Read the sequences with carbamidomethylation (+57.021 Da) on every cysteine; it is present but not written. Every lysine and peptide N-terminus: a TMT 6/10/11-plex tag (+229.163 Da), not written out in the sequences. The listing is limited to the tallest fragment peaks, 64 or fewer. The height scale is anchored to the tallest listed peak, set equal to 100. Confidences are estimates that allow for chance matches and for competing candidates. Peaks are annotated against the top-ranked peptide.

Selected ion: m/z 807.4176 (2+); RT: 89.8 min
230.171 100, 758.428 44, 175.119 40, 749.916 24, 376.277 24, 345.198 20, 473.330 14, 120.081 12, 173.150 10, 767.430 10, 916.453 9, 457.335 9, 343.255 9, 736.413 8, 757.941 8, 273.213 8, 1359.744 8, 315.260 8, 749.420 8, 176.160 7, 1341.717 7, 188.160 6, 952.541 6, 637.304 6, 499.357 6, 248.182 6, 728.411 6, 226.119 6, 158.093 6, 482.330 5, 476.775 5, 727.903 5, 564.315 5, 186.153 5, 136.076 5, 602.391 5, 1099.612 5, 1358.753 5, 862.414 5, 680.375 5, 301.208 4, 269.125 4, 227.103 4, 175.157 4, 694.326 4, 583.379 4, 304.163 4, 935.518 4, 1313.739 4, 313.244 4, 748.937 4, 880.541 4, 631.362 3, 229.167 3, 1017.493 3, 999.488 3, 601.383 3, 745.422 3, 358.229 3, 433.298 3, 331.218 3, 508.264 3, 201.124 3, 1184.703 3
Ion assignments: 175.119 = y(1) +R, 304.163 = y(2) +E, 564.315 = y(4) +FL, 343.255 = b(1) +I, 499.357 = b(2) +R, 158.093 = y(1)-NH3, 916.453 = y(8)-H3PO4, 1017.493 = y(9)-H3PO4, 482.330 = b(2)-NH3, 583.379 = b(3)-NH3, 952.541 = b(7)-H3PO4, 476.775 = b(7)-H3PO4++, 1099.612 = b(8)-H3PO4, 315.260 = a(1), 758.428 = precursor-H3PO4++, 120.081 = immonium F, 230.171 = intact tag
Best candidate: IRTPS[Phospho]GEFLER - medium; alternatively IRT[Phospho]PSGEFLER - very low
Localization is not certain.
Source protein: FAS-associated factor 1 (Faf1, P54731) | Residues: 577-587 | Taxon: Mus musculus | Observed mass: 1612.821 Da

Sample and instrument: The sample originates from Mus musculus. Experimental condition: material: cultured cortical neurons; time: 14-15 days in vitro; medium: Basal Medium Eagle with B-27, FBS, glucose, L-glutamine; extract: phosphopeptide enrichment; mixed conditions: control vector (channels 126-128C) and Slk knockdown shRNA (channels 129N-131). The protease used was trypsin. Mass spectrometer Q Exactive, fragmentation HCD.